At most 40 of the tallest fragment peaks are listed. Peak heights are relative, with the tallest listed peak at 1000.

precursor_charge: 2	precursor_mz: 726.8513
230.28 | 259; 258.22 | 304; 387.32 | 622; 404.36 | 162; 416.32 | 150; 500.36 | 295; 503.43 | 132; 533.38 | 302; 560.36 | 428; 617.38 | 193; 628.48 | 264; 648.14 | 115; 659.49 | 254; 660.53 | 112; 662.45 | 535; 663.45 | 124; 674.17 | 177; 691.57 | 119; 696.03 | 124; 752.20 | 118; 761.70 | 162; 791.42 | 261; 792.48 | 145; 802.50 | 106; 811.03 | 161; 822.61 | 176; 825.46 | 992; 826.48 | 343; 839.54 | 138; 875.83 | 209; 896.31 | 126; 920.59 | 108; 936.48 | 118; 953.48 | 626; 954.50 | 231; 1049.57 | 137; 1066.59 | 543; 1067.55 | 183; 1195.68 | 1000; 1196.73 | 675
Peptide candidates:
* (+57.02)-TVELQYEEAASR 80%
* anything else 20%
Neutral mass: 1451.688 Da
Peak assignments: 404.36 = y4, 533.38 = y5 +E, 662.45 = y6 +E, 825.46 = y7 +Y, 953.48 = y8 +Q, 1066.59 = y9 +L, 1195.68 = y10 +E, 648.14 = y11^2 +V, 258.22 = b2 +(+57.02)-TV, 387.32 = b3 +E, 500.36 = b4 +L, 628.48 = b5 +Q, 791.42 = b6 +Y, 920.59 = b7 +E, 1049.57 = b8 +E, 936.48 = y8-NH3, 230.28 = a2, 663.45 = y6 M+1, 792.48 = b6 M+1, 826.48 = y7 M+1, 954.50 = y8 M+1, 1067.55 = y9 M+1, 1196.73 = y10 M+1

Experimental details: Taxonomy: Drosophila melanogaster. The study identifies in vivo interaction partners of the toxic C9orf72 arginine-rich dipeptide repeat proteins (polyGR, polyPR) in adult Drosophila neurons. Tagged dipeptide proteins were expressed in adult neurons and purified by tandem affinity purification for LC-MS/MS, with polyGA as negative control and three independent replicates. The peptides result from digestion with trypsin. Instrument and fragmentation method: LTQ Orbitrap Velos, CID. Fragment tolerance: 0.5 m/z.